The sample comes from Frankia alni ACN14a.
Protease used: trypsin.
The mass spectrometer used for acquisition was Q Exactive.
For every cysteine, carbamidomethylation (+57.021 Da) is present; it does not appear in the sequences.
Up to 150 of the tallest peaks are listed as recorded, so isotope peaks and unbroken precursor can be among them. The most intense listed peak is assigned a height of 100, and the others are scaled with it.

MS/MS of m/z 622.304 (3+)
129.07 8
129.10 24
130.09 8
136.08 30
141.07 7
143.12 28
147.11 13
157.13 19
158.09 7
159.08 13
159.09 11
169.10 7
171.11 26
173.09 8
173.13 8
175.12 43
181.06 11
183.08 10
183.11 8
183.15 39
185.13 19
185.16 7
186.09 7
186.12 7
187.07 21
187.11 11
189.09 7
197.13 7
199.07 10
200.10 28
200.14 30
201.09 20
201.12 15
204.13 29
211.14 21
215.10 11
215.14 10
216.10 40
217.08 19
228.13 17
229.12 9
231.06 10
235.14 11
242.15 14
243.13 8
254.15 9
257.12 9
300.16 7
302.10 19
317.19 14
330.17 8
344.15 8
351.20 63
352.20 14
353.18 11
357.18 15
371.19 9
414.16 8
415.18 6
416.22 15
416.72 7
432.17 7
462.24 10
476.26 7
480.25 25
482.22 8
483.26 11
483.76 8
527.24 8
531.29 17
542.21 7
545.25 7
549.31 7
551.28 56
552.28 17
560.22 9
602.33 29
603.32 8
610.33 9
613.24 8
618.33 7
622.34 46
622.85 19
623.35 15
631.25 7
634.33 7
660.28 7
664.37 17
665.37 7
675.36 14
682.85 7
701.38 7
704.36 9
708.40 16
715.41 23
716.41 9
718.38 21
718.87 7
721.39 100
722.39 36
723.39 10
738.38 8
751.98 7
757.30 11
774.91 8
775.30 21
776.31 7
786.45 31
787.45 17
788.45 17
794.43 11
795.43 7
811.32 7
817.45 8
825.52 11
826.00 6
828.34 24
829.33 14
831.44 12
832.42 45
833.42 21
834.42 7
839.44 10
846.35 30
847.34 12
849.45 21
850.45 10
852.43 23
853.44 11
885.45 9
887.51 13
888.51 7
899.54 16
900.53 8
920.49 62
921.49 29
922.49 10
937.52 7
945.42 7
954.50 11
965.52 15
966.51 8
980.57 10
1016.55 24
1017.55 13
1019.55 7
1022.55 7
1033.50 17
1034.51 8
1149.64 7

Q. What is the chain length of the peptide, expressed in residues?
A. The peptide has 18 residues.

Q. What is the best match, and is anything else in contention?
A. SQSELDDAVAQGIAEFGK, probability 0.99

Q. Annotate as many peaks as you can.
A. 129.10 (y1-18); 130.09 (y1-17); 147.11 (y1); 186.12 (y2-18); 187.11 (y2-17); 199.07 (b2-17); 204.13 (y2); 216.10 (b2); 242.15 (internal AVA); 257.12 (internal AQG); 302.10 (internal DDA); 330.17 (internal SEL); 344.15 (internal LDD); 351.20 (y3); 352.20 (y3 13C); 357.18 (internal DAVA); 371.19 (internal GIAE); 414.16 (b4-18); 415.18 (internal LDDA); 416.22 (y8-18^2); 416.72 (y8-18^2 13C); 432.17 (b4); 462.24 (y4-18); 480.25 (y4); 527.24 (b5-18); 545.25 (b5); 551.28 (y5); 552.28 (y5 13C); 660.28 (b6); 664.37 (y6); 704.36 (y7-17); 721.39 (y7); 722.39 (y7 13C); 723.39 (y7 13C2); 757.30 (b7-18); 828.34 (b8-18); 831.44 (y8-18); 832.42 (y8-17); 833.42 (y8-17 13C); 834.42 (y8-17 13C2); 846.35 (b8); 849.45 (y8); 850.45 (y8 13C); 920.49 (y9); 921.49 (y9 13C); 922.49 (y9 13C2); 945.42 (b9); 1019.55 (y10)

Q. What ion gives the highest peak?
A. The m/z 721.39 peak is y7, meaning the last 7 residues (GIAEFGK), charge 1+.

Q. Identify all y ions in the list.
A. y1, y2, y3, y4, y5, y6, y7, y8, y9 and y10.